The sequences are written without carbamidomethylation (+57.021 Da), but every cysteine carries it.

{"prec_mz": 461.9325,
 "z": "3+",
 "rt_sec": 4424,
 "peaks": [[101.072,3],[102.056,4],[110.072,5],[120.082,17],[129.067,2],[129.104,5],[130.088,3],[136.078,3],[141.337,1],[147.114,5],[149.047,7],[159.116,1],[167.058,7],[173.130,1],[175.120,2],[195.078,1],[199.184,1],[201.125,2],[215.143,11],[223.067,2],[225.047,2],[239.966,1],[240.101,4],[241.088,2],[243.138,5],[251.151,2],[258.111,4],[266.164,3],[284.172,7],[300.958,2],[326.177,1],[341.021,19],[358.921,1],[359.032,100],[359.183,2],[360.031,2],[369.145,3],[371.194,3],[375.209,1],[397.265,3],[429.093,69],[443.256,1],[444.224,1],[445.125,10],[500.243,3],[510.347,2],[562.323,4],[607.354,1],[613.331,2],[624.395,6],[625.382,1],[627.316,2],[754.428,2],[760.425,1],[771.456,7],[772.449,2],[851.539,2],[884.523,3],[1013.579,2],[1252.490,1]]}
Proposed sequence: LEQEIFNLLHK (0.99)
Chemical formula: C64H102N16O18 | Calculated mass: 1382.7558 Da | Explained intensity: 29% | Bonds covered: 9 of 10 | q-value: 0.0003 | Neutral mass: 1382.776 Da | Cleavage: one end was not made by the enzyme
Assignments: 101.072 -> Q immonium | 102.056 -> E immonium | 110.072 -> H immonium | 120.082 -> F immonium | 129.104 -> y_1-H2O | 130.088 -> y_1-NH3 | 147.114 -> y_1 | 215.143 -> a_2 | 243.138 -> b_2 | 266.164 -> y_2-H2O | 284.172 -> y_2 | 371.194 -> b_3 | 375.209 -> int. IFN | 397.265 -> y_3 | 500.243 -> b_4 | 510.347 -> y_4 | 562.323 -> y_9-H2O++ | 607.354 -> y_5-NH3 | 613.331 -> b_5 | 624.395 -> y_5 | 754.428 -> y_6-NH3 | 771.456 -> y_6 | 884.523 -> y_7 | 1013.579 -> y_8

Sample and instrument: The sample was sourced from Homo sapiens. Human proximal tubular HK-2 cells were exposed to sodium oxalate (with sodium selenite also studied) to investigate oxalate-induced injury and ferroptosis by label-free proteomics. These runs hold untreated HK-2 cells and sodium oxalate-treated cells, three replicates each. Sample conditions: strain: HK-2; material: cells. The protein sample was treated with trypsin for digestion. Instrument: Q Exactive, HCD.